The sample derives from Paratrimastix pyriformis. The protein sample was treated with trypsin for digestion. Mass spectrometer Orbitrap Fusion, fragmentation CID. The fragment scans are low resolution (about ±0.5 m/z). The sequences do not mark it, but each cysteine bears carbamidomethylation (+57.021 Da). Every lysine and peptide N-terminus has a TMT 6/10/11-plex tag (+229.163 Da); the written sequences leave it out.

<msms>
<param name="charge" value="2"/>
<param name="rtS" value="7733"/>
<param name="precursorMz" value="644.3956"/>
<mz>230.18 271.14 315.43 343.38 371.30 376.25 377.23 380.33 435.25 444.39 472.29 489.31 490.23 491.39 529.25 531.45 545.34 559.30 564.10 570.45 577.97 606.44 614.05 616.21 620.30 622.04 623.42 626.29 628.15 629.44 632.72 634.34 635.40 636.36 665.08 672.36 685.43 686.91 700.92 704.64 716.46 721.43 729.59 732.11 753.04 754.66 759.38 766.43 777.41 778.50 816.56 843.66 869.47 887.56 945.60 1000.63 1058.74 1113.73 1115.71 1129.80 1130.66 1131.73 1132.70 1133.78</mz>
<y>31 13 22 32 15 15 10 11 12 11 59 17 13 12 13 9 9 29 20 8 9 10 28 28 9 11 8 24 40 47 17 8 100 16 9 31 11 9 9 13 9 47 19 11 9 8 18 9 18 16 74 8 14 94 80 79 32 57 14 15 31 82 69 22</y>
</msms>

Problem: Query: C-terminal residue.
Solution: The residue is arginine (R).

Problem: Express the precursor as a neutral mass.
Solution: Subtract 1.00728 from the m/z and multiply the result by 2: 1286.777 Da.

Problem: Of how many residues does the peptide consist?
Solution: A total of 9 residues.

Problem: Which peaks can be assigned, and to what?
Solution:
y4+ 529.25
y6+ 729.59
y7+ 816.56
y8+ 945.60
b1+ 343.38
b2+ 472.29
b3+ 559.30
b4+ 672.36
b5+ 759.38
b6+ 887.56
b7+ 1000.63
b8+ 1113.73
y2-NH3+ 271.14
b6-H2O+ 869.47
a1+ 315.43
a2+ 444.39
a3+ 531.45
prec-H2O++ 635.40

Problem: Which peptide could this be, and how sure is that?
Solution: LESLSQLLR (confident, 99%)

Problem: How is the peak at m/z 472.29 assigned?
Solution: The peak at m/z 472.29 is b2+: the first 2 residues (LE), charge 1+.